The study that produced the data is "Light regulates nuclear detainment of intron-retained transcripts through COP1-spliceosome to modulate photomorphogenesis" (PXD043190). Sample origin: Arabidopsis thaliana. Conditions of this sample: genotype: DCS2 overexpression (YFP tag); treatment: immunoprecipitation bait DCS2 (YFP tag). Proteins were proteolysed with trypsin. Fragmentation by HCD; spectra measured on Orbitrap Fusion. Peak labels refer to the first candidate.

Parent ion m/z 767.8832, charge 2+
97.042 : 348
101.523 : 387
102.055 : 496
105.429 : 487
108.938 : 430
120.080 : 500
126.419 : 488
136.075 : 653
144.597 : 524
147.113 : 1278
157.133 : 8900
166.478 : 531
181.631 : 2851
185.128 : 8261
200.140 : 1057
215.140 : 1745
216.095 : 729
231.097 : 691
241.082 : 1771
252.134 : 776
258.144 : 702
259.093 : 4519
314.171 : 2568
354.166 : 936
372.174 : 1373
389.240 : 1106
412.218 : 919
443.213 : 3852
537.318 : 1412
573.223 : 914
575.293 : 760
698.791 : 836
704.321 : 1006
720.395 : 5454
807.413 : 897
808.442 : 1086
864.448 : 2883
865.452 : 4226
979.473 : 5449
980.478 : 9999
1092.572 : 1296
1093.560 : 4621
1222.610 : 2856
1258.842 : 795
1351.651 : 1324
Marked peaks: y1 (147.113); y3 (389.240); y6 (720.395); y8 (864.448); y9 (979.473); b2 (185.128); b3 (314.171); b4 (443.213); y2-H2O (258.144); a2 (157.133); internal EE-CO (231.097); internal EE-H2O (241.082); internal EE (259.093); internal LEE-H2O (354.166); internal LEE (372.174); E immonium (102.055); F immonium (120.080)
First choice: ALEEIDGSPSFLEK (prob. 0.99)
Mods: none; Elemental formula: C68H107N15O25; Theoretical neutral mass: 1533.7563 Da; Precursor error: -2.9 ppm; Bonds covered: 8 of 13; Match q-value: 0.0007; Precursor neutral mass: 1533.752 Da; Specificity: one end was not made by the enzyme; Order not shown by the fragments: A1-L2, G7-S8, P9-F11, L12-E13